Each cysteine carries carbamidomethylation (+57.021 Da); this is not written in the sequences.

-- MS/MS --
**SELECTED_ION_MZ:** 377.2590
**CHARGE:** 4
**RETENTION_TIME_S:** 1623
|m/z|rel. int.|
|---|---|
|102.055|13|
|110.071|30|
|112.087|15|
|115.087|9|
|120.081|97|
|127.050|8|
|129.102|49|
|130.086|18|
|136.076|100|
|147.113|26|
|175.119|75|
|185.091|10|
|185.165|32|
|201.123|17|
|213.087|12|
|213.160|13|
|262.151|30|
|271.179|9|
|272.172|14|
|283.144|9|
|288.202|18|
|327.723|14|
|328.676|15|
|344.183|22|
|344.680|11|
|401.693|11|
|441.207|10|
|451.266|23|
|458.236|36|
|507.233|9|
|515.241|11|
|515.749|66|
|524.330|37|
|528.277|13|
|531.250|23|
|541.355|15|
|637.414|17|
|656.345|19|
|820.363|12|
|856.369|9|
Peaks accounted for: 175.119: y1; 288.202: y2; 541.355: y4; 271.179: y4++; 327.723: y5++; 213.160: b2; 524.330: y4-NH3; 637.414: y5-NH3; 185.165: a2; 112.087: immonium R-NH3
Rank 1: VLRLLRTLRPLR (90%)
Elemental formula: C68H128N24O14; Theoretical neutral mass: 1505.0042 Da; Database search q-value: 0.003; Precursor neutral mass: 1505.007 Da; Order not shown by the fragments: V1-L2, R3-T7, R9-P10

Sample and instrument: Sample from Homo sapiens. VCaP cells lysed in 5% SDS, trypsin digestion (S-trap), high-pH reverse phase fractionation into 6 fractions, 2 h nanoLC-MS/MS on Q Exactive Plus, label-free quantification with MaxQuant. Conditions of this sample: strain: VCaP; material: prostate cancer cell line. The enzyme used for digestion was trypsin. Tandem mass spectra were obtained on Q Exactive Plus by means of HCD fragmentation.